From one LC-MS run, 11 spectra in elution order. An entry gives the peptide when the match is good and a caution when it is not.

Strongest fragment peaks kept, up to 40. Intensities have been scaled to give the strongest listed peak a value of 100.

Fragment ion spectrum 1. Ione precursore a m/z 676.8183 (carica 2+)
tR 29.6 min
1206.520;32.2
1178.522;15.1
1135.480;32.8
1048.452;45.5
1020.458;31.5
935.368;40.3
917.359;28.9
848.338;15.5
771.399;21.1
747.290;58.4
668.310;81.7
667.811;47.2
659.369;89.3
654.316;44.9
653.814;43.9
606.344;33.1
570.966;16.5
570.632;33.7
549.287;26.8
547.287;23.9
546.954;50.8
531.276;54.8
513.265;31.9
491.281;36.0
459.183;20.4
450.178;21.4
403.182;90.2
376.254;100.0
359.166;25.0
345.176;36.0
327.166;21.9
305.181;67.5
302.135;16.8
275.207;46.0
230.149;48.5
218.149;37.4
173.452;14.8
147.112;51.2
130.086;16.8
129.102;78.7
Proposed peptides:
* RSDS(fo)ASDTSISAK (0.45)
* RSDSAS(fo)DTSISAK (0.40)
Fragment annotation under the best match: y1-H2O (129.102), y1-NH3 (130.086), y1 (147.112), y2 (218.149), y3 (305.181), b3 (359.166), b9-H2O^2 (459.183), y6 (606.344), prec-H2O^2 (667.811), b7 (747.290), b8 (848.338), b9-H2O (917.359), b9 (935.368), a10 (1020.458), b10 (1048.452), b11 (1135.480), y12-H2O (1178.522), b12 (1206.520)

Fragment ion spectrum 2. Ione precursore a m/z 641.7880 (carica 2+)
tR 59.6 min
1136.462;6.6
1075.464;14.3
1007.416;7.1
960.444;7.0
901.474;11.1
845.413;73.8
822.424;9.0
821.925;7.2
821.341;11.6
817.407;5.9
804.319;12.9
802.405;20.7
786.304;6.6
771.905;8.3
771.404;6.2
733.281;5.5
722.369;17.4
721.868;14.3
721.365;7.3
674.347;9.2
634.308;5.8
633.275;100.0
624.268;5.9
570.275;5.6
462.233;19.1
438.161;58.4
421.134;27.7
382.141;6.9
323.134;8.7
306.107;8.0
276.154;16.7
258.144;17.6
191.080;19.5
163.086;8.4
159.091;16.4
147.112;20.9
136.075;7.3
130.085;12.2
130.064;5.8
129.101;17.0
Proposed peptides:
* KGDDPNTAWEK plus a sodium ion in place of a proton (+21.982 Da), site not determined (0.90)
Fragment annotation: y1-H2O (129.101), y1-NH3 (130.085), y1 (147.112), W immonium (159.091), y2-H2O (258.144), y2 (276.154), b3-NH3 (306.107), b3 (323.134), b4-NH3 (421.134), b4 (438.161), y3 (462.233), prec-NH3^2 (633.275), y5 (634.308), b7-NH3 (733.281), b8-NH3 (804.319), b8 (821.341), y7 (845.413), y8 (960.444), b9 (1007.416), b10 (1136.462)

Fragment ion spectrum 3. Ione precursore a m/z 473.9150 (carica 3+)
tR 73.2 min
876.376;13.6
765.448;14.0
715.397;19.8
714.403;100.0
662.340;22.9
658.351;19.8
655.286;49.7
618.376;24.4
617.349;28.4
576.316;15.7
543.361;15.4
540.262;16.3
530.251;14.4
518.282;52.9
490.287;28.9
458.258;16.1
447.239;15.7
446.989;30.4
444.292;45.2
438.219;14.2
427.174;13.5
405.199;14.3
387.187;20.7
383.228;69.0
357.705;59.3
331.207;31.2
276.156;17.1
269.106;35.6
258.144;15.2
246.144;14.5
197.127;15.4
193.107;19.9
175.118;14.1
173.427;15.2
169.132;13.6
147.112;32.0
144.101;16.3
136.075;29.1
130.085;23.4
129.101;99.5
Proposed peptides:
* HMTGLDFKEITK (0.75)
Fragment annotation: y1-H2O (129.101), y1-NH3 (130.085), y1 (147.112), b2 (269.106), y6^2 (383.228), int TGLD (387.187), b4 (427.174), y4 (490.287), b9^2 (530.251), b5 (540.262), y10^2 (576.316), y5 (618.376), b6 (655.286), y6 (765.448)

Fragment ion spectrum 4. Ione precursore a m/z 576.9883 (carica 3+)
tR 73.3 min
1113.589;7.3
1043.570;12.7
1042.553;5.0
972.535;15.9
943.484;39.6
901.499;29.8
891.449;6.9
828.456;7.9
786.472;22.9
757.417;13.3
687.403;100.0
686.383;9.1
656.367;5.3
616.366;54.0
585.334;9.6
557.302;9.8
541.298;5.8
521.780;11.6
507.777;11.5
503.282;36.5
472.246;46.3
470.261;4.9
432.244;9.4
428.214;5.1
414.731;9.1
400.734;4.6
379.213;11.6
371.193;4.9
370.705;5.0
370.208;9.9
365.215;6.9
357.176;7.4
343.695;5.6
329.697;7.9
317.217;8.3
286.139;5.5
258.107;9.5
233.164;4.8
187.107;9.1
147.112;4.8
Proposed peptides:
* K(cm)KGNVTAADVAIADAVK (0.70)
Fragment annotation: y1 (147.112), int AAD (258.107), int ADV (286.139), y3 (317.217), b6^2 (343.695), int AADV (357.176), b7-H2O^2 (370.208), b7-NH3^2 (370.705), int AIAD (371.193), b7^2 (379.213), b8^2 (414.731), y4 (432.244), b9^2 (472.246), y5 (503.282), b10^2 (521.780), b11^2 (557.302), b5 (585.334), y6 (616.366), b6 (686.383), y7 (687.403), b7 (757.417), y8 (786.472), b8 (828.456), y9 (901.499), b9 (943.484), y10 (972.535), b10 (1042.553), y11 (1043.570), b11 (1113.589)

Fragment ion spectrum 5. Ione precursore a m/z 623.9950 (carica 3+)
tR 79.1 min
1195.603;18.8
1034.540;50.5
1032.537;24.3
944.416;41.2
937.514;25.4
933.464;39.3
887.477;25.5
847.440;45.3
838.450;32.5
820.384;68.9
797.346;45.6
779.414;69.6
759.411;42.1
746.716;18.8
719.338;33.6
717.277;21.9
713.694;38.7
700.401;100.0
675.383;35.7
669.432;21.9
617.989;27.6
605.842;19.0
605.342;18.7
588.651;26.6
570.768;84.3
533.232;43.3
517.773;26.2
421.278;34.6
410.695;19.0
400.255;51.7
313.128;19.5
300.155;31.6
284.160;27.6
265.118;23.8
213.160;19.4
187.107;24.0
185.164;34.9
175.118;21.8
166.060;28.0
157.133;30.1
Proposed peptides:
* KFTAQVYVLTK(cm)DEGGR (0.40)
Fragment annotation: y1 (175.118), y7^2 (410.695), y5 (533.232), prec-H2O^3 (617.989), b6 (675.383), y6 (719.338), y7 (820.384), b7 (838.450), y8 (933.464), b8 (937.514), y9 (1032.537), y10 (1195.603)

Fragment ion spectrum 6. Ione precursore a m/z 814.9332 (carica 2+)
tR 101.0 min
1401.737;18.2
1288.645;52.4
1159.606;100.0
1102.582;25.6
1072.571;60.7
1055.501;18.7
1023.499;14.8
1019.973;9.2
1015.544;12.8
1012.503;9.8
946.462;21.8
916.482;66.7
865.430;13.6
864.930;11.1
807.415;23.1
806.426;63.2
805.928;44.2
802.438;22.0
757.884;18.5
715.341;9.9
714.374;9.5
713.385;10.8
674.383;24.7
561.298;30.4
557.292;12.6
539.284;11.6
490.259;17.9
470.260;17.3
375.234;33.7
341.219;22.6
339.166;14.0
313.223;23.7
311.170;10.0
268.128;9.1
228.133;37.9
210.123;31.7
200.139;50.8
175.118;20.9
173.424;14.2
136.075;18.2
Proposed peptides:
* (fo)-KALESGVNQLADTVR (0.70)
* K(fo)ALESGVNQLADTVR (0.15)
Fragment annotation under the best match: y1 (175.118), a2 (200.139), b2-H2O (210.123), b2 (228.133), a3 (313.223), b3 (341.219), y3 (375.234), b4 (470.260), y4 (490.259), b5-H2O (539.284), b5 (557.292), y5 (561.298), y6 (674.383), b7 (713.385), y7 (802.438), prec-H2O^2 (805.928), prec-NH3^2 (806.426), y8 (916.482), y9 (1015.544), y10 (1072.571), y11 (1159.606), y12 (1288.645), y13 (1401.737)

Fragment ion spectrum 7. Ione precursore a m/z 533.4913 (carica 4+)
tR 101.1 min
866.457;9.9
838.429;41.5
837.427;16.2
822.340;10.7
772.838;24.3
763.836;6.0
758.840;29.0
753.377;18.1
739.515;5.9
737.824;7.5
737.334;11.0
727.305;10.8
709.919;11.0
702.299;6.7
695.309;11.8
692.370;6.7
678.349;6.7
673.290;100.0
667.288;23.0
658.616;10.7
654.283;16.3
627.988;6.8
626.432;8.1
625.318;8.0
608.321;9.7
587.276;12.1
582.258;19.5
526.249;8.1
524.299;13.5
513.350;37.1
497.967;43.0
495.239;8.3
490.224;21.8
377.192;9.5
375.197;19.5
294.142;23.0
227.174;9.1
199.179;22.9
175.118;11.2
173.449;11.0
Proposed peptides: none found

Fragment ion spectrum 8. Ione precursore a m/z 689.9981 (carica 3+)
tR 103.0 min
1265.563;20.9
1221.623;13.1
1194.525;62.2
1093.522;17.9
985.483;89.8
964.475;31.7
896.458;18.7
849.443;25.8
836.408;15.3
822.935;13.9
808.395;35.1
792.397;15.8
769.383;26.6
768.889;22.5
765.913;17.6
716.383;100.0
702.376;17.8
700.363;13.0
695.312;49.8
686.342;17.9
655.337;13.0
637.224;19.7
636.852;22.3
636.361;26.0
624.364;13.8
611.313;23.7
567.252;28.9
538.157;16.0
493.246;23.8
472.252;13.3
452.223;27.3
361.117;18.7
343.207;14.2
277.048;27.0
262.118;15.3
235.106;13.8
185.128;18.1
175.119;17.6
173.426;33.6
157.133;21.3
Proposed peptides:
* C[+58.0055]DFNVPLKEGVIQN[+0.9840]YNR (0.85)
* C[+58.0055]DFNVPLKEGVIQNYN[+0.9840]R (0.05)
Fragment annotation under the best match: y1 (175.119), int FN (262.118), b2 (277.048), y3 (452.223), b4 (538.157), y4 (567.252), y10^2 (611.313), b5 (637.224), y5 (695.312), y12^2 (716.383), y13^2 (765.913), y6 (808.395), y14^2 (822.935), y15^2 (896.458), y8 (964.475), y9 (1093.522), y10 (1221.623)

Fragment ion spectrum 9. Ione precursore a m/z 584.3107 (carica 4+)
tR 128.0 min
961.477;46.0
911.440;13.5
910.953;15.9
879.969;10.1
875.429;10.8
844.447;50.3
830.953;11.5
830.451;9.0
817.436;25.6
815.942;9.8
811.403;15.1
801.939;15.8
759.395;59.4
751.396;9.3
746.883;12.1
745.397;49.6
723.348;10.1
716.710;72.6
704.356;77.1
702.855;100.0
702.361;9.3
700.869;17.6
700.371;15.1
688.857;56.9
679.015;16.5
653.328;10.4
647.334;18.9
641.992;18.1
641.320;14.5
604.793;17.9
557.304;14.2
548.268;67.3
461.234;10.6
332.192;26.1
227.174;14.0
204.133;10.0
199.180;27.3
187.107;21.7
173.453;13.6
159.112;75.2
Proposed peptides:
* SVLLTAQELQSPVILGVSEGAGK plus a calcium ion in place of two protons (+37.947 Da), site not determined (0.90)
Fragment annotation: a2 (159.112), b2 (187.107), y2 (204.133), y4 (332.192), y5 (461.234), y6 (548.268), y7 (647.334), y8 (704.356), y16^2 (811.403), y9 (817.436), y17^2 (875.429), y18^2 (910.953), y19^2 (961.477)

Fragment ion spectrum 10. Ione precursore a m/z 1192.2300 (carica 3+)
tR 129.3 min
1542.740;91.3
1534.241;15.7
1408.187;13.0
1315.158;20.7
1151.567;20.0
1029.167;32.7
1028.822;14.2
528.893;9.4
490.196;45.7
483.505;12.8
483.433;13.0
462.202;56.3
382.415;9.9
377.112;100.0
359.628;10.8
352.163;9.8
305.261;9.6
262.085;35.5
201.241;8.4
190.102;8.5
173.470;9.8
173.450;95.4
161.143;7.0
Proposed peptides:
* M(ox)NDIPGDWGTAVNVQTMVFGNKGETSGTGVAFTR at M+1 (0.60)
Fragment annotation: b2 (262.085), b3 (377.112), a4 (462.202), b4 (490.196), y26^2 (1315.158), y27^2 (1408.187), y30-NH3^2 (1534.241), y30^2 (1542.740)

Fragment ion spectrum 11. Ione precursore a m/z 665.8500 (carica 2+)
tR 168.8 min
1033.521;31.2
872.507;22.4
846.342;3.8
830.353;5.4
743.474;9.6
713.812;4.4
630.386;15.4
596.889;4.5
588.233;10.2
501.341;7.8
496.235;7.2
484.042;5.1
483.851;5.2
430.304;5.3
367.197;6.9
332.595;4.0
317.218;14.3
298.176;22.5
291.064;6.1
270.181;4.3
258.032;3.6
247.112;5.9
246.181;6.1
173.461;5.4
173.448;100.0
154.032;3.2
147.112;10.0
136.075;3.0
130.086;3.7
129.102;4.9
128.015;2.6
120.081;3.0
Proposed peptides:
* [+27.9949]-GVLC[+58.0055]EIEAIAVK (0.40)
Fragment annotation: y1-H2O (129.102), y1-NH3 (130.086), y1 (147.112), y2 (246.181), a3 (270.181), int C[+58.0055]E (291.064), b3 (298.176), y3 (317.218), y4 (430.304), y5 (501.341), b5 (588.233), y6 (630.386), y7 (743.474), b7 (830.353), y8 (872.507), y9 (1033.521)

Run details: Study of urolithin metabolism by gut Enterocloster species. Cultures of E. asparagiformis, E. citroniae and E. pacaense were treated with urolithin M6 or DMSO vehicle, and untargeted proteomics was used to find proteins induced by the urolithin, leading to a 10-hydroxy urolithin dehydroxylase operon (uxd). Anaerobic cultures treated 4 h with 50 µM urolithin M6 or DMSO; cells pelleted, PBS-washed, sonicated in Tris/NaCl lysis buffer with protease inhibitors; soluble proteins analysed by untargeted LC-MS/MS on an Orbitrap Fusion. Sample details: material: cell lysate; treatment: vehicle (DMSO); time: 4 h. The digest was prepared with trypsin. Mass spectrometer: Orbitrap Fusion.